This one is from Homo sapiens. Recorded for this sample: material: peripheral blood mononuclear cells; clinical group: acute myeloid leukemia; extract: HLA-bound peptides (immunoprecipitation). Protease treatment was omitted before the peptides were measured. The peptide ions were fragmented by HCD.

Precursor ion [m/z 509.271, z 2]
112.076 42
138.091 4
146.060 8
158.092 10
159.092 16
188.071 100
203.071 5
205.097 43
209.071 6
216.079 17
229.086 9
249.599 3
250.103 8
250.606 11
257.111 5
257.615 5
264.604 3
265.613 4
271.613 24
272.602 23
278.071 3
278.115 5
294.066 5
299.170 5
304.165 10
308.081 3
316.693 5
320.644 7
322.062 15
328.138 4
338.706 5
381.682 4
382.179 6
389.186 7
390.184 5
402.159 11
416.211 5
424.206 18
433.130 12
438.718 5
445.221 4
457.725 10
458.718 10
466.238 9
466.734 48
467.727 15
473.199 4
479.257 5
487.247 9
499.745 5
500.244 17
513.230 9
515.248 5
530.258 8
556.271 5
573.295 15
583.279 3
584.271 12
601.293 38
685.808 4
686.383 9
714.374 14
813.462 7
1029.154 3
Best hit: KASENAIVW (confidence 98%)
Modifications: none
Calculated mass: 1016.5291 Da
Explained intensity: 27%
Bonds covered: 5 of 8
Protein: AP-2 complex subunit mu (AP2M1, Q96CW1)
Protein positions: 345-353
Species: Homo sapiens
Measured neutral mass: 1016.527 Da
Residues whose order the peaks leave open: K1-E4
Fragment annotation: 205.097 (y1) | 601.293 (b6) | 159.092 (immonium W) | 573.295 (a6) | 714.374 (b7) | 584.271 (b6-NH3) | 402.159 (internal ASEN) | 304.165 (y2) | 686.383 (a7) | 513.230 (b5-NH3) | 530.258 (b5) | 813.462 (b8) | 416.211 (b4) | 299.170 (internal NAI) | 583.279 (b6-H2O)